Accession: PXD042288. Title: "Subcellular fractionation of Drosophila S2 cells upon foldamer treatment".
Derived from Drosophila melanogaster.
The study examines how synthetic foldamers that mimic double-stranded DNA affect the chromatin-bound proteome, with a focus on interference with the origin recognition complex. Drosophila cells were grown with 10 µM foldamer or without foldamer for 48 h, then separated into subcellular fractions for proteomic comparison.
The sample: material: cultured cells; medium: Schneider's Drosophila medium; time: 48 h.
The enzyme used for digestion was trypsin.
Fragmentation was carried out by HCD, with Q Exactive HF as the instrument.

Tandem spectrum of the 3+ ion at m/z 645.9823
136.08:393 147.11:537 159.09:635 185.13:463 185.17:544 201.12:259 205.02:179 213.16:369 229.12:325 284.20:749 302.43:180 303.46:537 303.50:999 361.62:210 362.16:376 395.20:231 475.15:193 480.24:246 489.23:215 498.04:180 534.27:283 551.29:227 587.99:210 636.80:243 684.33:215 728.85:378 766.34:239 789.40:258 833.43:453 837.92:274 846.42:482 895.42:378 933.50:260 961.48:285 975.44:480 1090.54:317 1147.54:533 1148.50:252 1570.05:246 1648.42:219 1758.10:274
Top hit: TREFLWQEGHTAFADK [0.99]
Formula: C88H126N24O26
Monoisotopic mass: 1934.9275 Da
Explained intensity: 45%
Neutral mass: 1934.925 Da
Interpreted peaks:
136.08 393 unknown
147.11 537 y1
159.09 635 Imm-W
185.13 463 unknown
185.17 544 unknown
201.12 259 unknown
205.02 179 unknown
213.16 369 unknown
229.12 325 unknown
284.20 749 unknown
302.43 180 unknown
303.46 537 unknown
303.50 999 unknown
361.62 210 unknown
362.16 376 unknown
395.20 231 y7²⁺
475.15 193 unknown
480.24 246 y4
489.23 215 unknown
498.04 180 unknown
534.27 283 b4
551.29 227 y5
587.99 210 unknown
636.80 243 unknown
684.33 215 b11-H2O²⁺
728.85 378 b12²⁺
766.34 239 unknown
789.40 258 y7
833.43 453 b6
837.92 274 b14²⁺
846.42 482 y8
895.42 378 b15²⁺
933.50 260 a7
961.48 285 b7
975.44 480 y9
1090.54 317 b8
1147.54 533 b9
1148.50 252 unknown
1570.05 246 unknown
1648.42 219 unknown
1758.10 274 unknown